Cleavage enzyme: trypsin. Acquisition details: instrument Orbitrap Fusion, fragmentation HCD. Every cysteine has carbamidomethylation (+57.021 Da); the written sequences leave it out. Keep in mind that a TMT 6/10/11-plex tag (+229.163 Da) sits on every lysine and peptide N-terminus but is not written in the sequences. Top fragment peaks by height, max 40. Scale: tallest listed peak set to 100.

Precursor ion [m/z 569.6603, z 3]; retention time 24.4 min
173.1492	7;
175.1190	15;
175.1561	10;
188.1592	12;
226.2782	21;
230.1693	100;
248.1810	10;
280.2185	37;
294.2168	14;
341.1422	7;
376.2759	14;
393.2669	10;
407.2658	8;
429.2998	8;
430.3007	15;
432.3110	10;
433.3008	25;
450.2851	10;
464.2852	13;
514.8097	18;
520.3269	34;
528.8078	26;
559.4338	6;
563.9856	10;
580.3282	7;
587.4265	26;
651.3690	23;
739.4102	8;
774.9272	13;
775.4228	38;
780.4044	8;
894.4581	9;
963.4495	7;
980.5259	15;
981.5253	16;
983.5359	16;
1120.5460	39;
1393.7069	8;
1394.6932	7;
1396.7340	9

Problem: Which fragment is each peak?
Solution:
376.28 y1
433.30 y2
520.33 y3
651.37 y4
780.40 y5
894.46 y6
1120.55 y8
587.43 b1
294.22 b1++
407.27 b3++
464.29 b4++
528.81 b5++
559.43 a1
563.99 p-NH3+++
341.14 internal PEN
230.17 cleaved tag

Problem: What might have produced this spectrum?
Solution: KPENEMSGK
ID confidence: 0.99

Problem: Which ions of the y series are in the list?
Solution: y1, y2, y3, y4, y5, y6 and y8.

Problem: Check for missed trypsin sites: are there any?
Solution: None were missed.

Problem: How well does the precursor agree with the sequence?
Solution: That is an error of -3.0 ppm, since the calculated m/z is 569.6620.